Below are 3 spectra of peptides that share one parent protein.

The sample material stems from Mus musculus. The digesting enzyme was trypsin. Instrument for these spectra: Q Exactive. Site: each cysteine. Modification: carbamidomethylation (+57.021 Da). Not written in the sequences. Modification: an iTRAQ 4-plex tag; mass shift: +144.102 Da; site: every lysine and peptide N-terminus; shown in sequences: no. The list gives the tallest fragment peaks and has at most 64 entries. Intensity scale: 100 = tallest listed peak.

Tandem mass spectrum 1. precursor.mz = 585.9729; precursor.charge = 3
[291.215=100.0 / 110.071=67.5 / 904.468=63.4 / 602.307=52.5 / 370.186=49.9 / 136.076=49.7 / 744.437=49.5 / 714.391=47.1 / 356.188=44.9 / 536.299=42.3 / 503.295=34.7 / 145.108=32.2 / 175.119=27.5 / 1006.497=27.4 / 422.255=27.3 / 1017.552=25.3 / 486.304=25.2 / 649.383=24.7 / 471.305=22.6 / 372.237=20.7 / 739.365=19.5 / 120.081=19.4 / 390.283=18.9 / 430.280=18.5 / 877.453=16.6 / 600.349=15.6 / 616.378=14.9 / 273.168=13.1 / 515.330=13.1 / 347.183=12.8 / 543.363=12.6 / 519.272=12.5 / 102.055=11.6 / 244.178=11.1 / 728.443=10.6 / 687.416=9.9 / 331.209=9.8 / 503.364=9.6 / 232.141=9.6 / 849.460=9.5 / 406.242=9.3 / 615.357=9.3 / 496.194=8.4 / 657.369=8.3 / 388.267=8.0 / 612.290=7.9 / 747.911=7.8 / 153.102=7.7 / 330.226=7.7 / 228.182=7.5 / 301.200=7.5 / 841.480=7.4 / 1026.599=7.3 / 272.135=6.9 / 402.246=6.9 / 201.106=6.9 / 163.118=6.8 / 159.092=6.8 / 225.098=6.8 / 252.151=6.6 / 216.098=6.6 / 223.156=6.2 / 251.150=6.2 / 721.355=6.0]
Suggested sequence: VWGN[Deamidated]HLCGATLLNR, probability 0.98
Peak annotations: 110.071 [Imm-H], 145.108 [intact tag], 159.092 [Imm-W], 175.119 [y1], 244.178 [b1], 272.135 [y2-NH3], 370.186 [b5^2+], 402.246 [y3], 496.194 [int WGN[Deamidated]H], 515.330 [y4], 602.307 [b4], 612.290 [b10-H2O^2+], 616.378 [y5], 687.416 [y6], 721.355 [b5-H2O], 739.365 [b5], 744.437 [y7], 904.468 [y8], 1017.552 [y9]

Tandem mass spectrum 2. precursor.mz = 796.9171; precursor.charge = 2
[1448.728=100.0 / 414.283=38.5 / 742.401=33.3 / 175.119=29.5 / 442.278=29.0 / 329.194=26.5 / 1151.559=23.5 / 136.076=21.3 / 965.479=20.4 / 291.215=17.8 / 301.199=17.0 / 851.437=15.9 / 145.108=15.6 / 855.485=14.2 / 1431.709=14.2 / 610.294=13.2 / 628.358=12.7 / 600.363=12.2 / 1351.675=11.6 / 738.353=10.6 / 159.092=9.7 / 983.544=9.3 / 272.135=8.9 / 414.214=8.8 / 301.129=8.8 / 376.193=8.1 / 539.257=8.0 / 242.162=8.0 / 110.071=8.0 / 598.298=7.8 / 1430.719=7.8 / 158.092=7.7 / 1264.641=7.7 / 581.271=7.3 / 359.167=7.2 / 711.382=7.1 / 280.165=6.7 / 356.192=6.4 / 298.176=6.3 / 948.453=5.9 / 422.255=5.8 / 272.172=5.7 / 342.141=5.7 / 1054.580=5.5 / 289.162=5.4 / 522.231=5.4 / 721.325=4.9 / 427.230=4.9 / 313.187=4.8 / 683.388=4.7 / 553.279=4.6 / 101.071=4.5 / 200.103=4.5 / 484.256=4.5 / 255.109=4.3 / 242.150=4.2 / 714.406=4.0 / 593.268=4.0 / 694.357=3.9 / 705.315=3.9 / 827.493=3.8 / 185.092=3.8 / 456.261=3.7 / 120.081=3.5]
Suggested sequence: PSLWNLQAYSNR, probability 0.99
Peak annotations: 101.071 [Imm-Q], 136.076 [Imm-Y], 145.108 [intact tag], 158.092 [y1-NH3], 159.092 [Imm-W], 175.119 [y1], 200.103 [int QA], 242.150 [int LQ], 242.162 [b1], 272.135 [y2-NH3], 289.162 [y2], 301.129 [int WN], 301.199 [a2], 313.187 [int LQA], 329.194 [b2], 356.192 [int NLQ], 359.167 [y3-NH3], 376.193 [y3], 414.214 [int LWN], 414.283 [a3], 427.230 [int NLQA], 442.278 [b3], 522.231 [y4-NH3], 539.257 [y4], 593.268 [y5-NH3], 600.363 [a4], 610.294 [y5], 628.358 [b4], 714.406 [a5], 721.325 [y6-NH3], 738.353 [y6], 742.401 [b5], 827.493 [a6], 851.437 [y7], 855.485 [b6], 948.453 [y8-NH3], 965.479 [y8], 983.544 [b7], 1054.580 [b8], 1151.559 [y9], 1264.641 [y10], 1351.675 [y11]

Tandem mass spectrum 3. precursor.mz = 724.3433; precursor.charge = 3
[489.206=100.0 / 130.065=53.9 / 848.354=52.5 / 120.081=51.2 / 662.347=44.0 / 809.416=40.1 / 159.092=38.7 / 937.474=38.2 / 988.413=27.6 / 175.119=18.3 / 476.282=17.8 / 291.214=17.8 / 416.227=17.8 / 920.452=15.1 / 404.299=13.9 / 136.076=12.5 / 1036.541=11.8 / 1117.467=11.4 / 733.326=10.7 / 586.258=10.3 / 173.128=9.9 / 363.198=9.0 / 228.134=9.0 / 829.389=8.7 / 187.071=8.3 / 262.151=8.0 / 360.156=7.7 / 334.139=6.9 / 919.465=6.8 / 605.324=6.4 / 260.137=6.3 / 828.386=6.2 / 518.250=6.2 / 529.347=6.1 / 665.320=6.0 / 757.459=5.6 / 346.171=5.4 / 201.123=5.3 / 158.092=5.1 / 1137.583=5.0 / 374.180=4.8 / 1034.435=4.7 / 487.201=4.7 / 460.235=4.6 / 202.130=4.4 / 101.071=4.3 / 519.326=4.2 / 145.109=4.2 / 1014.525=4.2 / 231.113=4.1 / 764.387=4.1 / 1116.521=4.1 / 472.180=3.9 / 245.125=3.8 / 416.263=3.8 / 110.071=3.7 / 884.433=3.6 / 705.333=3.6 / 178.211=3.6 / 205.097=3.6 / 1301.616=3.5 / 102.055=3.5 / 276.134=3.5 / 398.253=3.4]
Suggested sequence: DNDPFDWTVQFGELTSR, probability 0.99
Peak annotations: 101.071 [Imm-Q], 102.055 [Imm-E], 120.081 [Imm-F], 145.109 [intact tag], 158.092 [y1-NH3], 159.092 [Imm-W], 173.128 [int TV-CO], 175.119 [y1], 187.071 [int GE], 201.123 [int TV], 205.097 [int FG], 228.134 [int VQ], 245.125 [y2-NH3], 260.137 [b1], 262.151 [y2], 276.134 [int QF], 334.139 [int FGE], 346.171 [y3-NH3], 360.156 [int DPF], 363.198 [y3], 374.180 [b2], 460.235 [y8-H2O^2+], 472.180 [b3-NH3], 476.282 [y4], 489.206 [b3], 586.258 [b4], 605.324 [y5], 662.347 [y6], 705.333 [a5], 733.326 [b5], 809.416 [y7], 848.354 [b6], 919.465 [y8-H2O], 920.452 [y8-NH3], 937.474 [y8], 1034.435 [b7], 1036.541 [y9], 1117.467 [b8-H2O], 1137.583 [y10]

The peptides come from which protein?
Testisin (Prss21, Q9JHJ7).

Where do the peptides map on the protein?
VWGNHLCGATLLNR (74-87), DNDPFDWTVQFGELTSR (100-116), PSLWNLQAYSNR (117-128).

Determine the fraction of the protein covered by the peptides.
43 of 324 residues, which is 13%.